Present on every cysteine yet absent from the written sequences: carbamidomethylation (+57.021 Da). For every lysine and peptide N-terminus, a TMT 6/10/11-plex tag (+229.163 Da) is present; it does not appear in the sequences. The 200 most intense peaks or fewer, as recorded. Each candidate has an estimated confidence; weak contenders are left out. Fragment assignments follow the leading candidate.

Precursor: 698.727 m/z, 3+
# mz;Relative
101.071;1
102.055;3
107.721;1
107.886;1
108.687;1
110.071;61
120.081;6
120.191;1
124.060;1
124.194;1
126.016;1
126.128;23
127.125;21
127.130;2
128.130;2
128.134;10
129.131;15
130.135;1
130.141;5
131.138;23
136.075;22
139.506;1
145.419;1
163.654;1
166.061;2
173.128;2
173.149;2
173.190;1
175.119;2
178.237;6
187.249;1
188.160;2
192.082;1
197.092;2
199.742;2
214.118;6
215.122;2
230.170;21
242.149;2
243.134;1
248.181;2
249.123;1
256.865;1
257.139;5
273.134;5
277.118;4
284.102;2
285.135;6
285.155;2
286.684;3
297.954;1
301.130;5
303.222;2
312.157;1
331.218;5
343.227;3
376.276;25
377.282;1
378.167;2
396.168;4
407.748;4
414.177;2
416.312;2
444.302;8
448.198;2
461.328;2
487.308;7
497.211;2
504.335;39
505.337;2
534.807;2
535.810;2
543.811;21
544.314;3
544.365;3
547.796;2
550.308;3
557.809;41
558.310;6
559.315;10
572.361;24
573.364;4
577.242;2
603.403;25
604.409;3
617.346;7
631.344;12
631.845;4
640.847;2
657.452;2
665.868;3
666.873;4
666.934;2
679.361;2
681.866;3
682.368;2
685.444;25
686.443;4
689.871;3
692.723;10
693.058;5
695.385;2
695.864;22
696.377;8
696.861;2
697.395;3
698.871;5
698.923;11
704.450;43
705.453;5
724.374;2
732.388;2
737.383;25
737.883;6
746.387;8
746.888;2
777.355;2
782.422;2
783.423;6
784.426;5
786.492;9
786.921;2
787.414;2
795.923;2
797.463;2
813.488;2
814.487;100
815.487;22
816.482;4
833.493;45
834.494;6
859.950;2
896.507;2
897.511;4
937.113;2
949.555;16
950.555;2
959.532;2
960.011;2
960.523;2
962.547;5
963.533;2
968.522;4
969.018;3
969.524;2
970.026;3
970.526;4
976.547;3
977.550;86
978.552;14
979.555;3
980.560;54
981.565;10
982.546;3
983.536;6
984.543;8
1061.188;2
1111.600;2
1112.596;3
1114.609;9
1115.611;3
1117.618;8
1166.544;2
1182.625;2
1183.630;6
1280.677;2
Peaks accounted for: [(101.07, "imm(Q)"), (102.06, "imm(E)"), (110.07, "imm(H)"), (120.08, "imm(F)"), (126.13, "tag reporter"), (127.13, "tag reporter"), (127.13, "tag reporter"), (128.13, "tag reporter"), (128.13, "tag reporter"), (129.13, "tag reporter"), (130.14, "tag reporter"), (130.14, "tag reporter"), (131.14, "tag reporter"), (136.08, "imm(Y)"), (230.17, "tag ion"), (242.15, "internal LQ"), (243.13, "internal LE"), (249.12, "internal FE-CO"), (257.14, "internal HF-CO"), (273.13, "internal YH-CO"), (277.12, "internal FE"), (285.14, "internal HF"), (301.13, "internal YH"), (303.22, "a1"), (331.22, "b1"), (376.28, "y1"), (377.28, "y1 isotope"), (378.17, "internal FET"), (396.17, "internal HFE-H2O"), (414.18, "internal HFE"), (416.31, "a2"), (444.30, "b2"), (448.20, "internal YHF"), (487.31, "y2-NH3"), (504.34, "y2"), (505.34, "y2 isotope"), (544.37, "a3"), (550.31, "y7-H2O++"), (557.81, "b7++"), (558.31, "b7++ isotope"), (559.32, "y7++"), (572.36, "b3"), (573.36, "b3 isotope"), (577.24, "internal EYHF"), (603.40, "y3"), (604.41, "y3 isotope"), (631.34, "b8++"), (631.85, "b8++ isotope"), (640.85, "y8++"), (657.45, "a4"), (685.44, "b4"), (686.44, "y4-H2O"), (692.72, "precursor-H2O+++"), (693.06, "precursor-H2O+++ isotope"), (695.86, "b9++"), (704.45, "y4"), (705.45, "y4 isotope"), (737.38, "b10-H2O++"), (737.88, "b10-H2O++ isotope"), (746.39, "b10++"), (746.89, "b10++ isotope"), (786.49, "a5"), (786.92, "b11-H2O++"), (795.92, "b11++"), (797.46, "b5-NH3"), (814.49, "b5"), (815.49, "b5 isotope"), (833.49, "y5"), (834.49, "y5 isotope"), (859.95, "b12++"), (949.56, "a6"), (950.56, "a6 isotope"), (959.53, "b6-H2O"), (962.55, "y6-H2O"), (963.53, "y6-NH3"), (977.55, "b6"), (978.55, "b6 isotope"), (979.56, "b6 2nd isotope"), (980.56, "y6"), (981.57, "y6 isotope"), (1114.61, "b7"), (1115.61, "b7 isotope"), (1117.62, "y7"), (1280.68, "y8")]
Suggested sequence: TLQLEYHFETVQK [0.99]
Calculated mass: 2093.1563 Da; Share of listed intensity explained: 81%; Backbone bonds with an ion: 12 of 12; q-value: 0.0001; Species: Felis catus; Precursor neutral mass: 2093.159 Da

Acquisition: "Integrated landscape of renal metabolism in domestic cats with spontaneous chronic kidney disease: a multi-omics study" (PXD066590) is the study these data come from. The sample originates from Felis catus. Recorded for this sample: material: kidney medulla. Protein digestion was performed with trypsin. Spectra were acquired on Orbitrap Fusion Lumos.